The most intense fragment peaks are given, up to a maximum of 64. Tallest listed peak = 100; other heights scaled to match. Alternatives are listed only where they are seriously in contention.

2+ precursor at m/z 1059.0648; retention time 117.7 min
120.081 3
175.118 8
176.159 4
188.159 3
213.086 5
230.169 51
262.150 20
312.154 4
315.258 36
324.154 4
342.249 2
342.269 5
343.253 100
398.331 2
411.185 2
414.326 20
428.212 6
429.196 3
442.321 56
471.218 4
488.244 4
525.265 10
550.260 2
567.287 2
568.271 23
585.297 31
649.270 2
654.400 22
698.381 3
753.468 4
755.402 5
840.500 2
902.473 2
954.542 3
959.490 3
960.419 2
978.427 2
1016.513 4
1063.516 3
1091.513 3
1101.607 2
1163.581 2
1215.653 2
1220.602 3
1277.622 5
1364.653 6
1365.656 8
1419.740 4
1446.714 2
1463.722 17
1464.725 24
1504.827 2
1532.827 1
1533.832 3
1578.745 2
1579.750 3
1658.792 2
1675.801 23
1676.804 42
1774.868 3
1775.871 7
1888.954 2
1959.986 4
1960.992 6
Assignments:
immonium F 120.081
y1 175.118
internal-PD 213.086
intact tag 230.169
y2 262.150
internal-VPD 312.154
a1 315.258
internal-PPE 324.154
b1 343.253
internal-PPES 411.185
a2 414.326
b2 442.321
y4-NH3 471.218
y4 488.244
y5-H2O 567.287
y5-NH3 568.271
y5 585.297
b4 654.400
y6 698.381
b5 753.468
y7 755.402
b6 840.500
y8 902.473
b8 954.542
y9 959.490
y10 1016.513
b9 1101.607
y11 1163.581
b11 1215.653
y12 1220.602
y13 1277.622
y14 1364.653
y14 isotope 1365.656
b13 1419.740
y15 1463.722
y15 isotope 1464.725
a14 1504.827
b14 1532.827
b14 isotope 1533.832
y16 1578.745
y16 isotope 1579.750
y17 1675.801
y17 isotope 1676.804
y18 1774.868
Interpretation: [TMT6plex]-LVPDVSGGFGGFGLPPESR
Assignment confidence: near certain, 99%
Alternatives: none close
Formula: C94[13C]4H150N23[15N]O28
Monoisotopic mass: 2116.1156 Da
Precursor mass error: -0.3 ppm
Bond coverage: 17 of 18
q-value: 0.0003
From protein: Derlin-1 (Der-1, Q9VQ57)
Position in protein: 207-225
Taxon: Drosophila melanogaster
Residues whose order the peaks leave open: P16-E17

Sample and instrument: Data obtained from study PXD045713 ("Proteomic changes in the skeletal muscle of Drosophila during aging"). Origin (species): Drosophila melanogaster. Experimental condition: run type: fraction series; strain: w1118; material: thorax (skeletal muscle), male; mixed conditions: age 1 week and 8 weeks; fraction: 4. Cleavage enzyme: trypsin. Measured on Orbitrap Fusion (HCD).